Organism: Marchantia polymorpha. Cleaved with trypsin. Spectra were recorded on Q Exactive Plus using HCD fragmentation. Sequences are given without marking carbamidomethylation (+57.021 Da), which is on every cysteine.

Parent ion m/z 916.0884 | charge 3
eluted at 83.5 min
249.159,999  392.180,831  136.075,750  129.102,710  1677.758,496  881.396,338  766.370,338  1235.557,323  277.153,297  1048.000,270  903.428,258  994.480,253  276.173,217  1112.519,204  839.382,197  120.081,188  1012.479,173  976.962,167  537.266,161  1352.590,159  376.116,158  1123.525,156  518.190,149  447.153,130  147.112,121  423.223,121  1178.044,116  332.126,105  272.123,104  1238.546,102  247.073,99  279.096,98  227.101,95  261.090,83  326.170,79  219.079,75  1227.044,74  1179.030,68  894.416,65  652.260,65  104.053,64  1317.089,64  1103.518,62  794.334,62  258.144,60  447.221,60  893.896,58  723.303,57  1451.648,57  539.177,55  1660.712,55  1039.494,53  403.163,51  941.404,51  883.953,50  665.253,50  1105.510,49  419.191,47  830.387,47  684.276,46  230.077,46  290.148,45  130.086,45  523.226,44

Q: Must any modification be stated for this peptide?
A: No, none.

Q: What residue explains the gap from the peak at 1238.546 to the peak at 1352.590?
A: A gap of 114.044 fits asparagine (N), residue mass 114.043.

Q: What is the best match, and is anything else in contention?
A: LYDMEAAFKPEVNDELDTQNFEK 99%

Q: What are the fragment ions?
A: y1 at 147.11, y3 at 423.22, y4 at 537.27, y6 at 766.37, y7 at 881.40, y8 at 994.48, y9 at 1123.53, y10 at 1238.55, y11 at 1352.59, y12 at 1451.65, y14 at 1677.76, y14^2+ at 839.38, y15^2+ at 903.43, y16^2+ at 976.96, y17^2+ at 1012.48, y18^2+ at 1048.00, y19^2+ at 1112.52, y20^2+ at 1178.04, y21^2+ at 1235.56, y22^2+ at 1317.09, b2 at 277.15, b3 at 392.18, b4 at 523.23, b5 at 652.26, b6 at 723.30, b7 at 794.33, b8 at 941.40, y1-18 at 129.10, y1-17 at 130.09, y2-18 at 258.14, y14-17 at 1660.71, y15-18^2+ at 894.42, y18-17^2+ at 1039.49, y19-18^2+ at 1103.52, b21-18^2+ at 1227.04, a2 at 249.16, internal DM-28 at 219.08, internal PE at 227.10, internal ND at 230.08, internal DM at 247.07, internal ME at 261.09, internal EAA at 272.12, internal YD at 279.10, internal AAF at 290.15, internal PEV at 326.17, internal MEA at 332.13, internal DME at 376.12, internal MEAA at 403.16, internal EAAF at 419.19, internal DMEA at 447.15, internal YDME at 539.18, M immonium at 104.05, F immonium at 120.08, Y immonium at 136.08

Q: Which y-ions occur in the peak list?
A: y1, y3, y4, y6, y7, y8, y9, y10, y11, y12, y14, y15, y16, y17, y18, y19, y20, y21 and y22.

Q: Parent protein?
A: non-specific serine/threonine protein kinase (AXG93_2490s1550, A0A176W5Q7), residues 433 to 455; number of other genes with the same peptide: 1.

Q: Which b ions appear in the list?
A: b2, b3, b4, b5, b6, b7 and b8.